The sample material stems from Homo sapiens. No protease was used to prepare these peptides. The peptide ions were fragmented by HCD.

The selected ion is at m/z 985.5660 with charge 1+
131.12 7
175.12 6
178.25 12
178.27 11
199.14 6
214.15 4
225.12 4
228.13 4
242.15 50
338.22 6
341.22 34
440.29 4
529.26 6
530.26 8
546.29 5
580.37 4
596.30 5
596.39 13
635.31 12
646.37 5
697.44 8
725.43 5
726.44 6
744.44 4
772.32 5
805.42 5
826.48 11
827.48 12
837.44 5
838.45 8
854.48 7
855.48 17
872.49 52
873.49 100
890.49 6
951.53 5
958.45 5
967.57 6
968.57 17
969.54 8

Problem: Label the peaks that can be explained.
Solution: {"y4": 546.29, "y6 +VV": 744.44, "y7 +Q": 872.49, "b2 +IQ": 242.15, "b3 +V": 341.22, "b4 +V": 440.29, "b5 +R": 596.39, "b6 +E": 725.43, "b7 +E": 854.48, "y4-NH3": 529.26, "b7-NH3": 837.44, "a2": 214.15, "a6": 697.44, "a7": 826.48, "precursor-H2O": 967.57}

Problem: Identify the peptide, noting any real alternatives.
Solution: IQVVREEL, probability 99%

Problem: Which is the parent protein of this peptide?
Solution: Signal recognition particle subunit SRP68 (SRP68, Q9UHB9), residues 348 to 355.

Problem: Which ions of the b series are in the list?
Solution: b2, b3, b4, b5, b6 and b7.

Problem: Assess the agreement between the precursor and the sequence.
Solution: m/z (calc) = 985.5677; error = -1.7 ppm.